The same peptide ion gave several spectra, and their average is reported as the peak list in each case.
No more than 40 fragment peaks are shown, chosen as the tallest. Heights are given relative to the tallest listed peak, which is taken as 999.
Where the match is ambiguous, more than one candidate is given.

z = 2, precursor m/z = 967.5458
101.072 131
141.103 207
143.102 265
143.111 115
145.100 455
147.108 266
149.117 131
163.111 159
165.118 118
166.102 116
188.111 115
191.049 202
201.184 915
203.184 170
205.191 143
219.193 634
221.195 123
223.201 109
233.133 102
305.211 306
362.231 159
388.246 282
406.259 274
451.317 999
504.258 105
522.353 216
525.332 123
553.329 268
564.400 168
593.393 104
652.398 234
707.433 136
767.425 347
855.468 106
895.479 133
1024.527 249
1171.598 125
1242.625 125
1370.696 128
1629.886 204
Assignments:
451.32  y1 +K[iTRAQ8plex]
564.40  y2 +I
406.26  b1 +[iTRAQ8plex]-T
553.33  b2 +F
652.40  b3 +V
767.43  b4 +D
895.48  b5 +Q
1024.53  b6 +E
1171.60  b7 +F
1242.63  b8 +A
1370.70  b9 +Q
525.33  a2
101.07  imm. Q
305.21  intact tag
Suggested sequence: [iTRAQ8plex]-TFVDQEFAQIK[iTRAQ8plex]
How sure: 99%
Runners-up: none in contention
Molecular formula: C75[13C]14H140N20[15N]2O25
Monoisotopic mass: 1933.0770 Da
Protein match: Bifunctional aspartokinase/homoserine dehydrogenase 1 (thrA, P00561)
Residues the ladder does not order: none

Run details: The analysed material came from Escherichia coli. The experiment used HCD for fragmentation.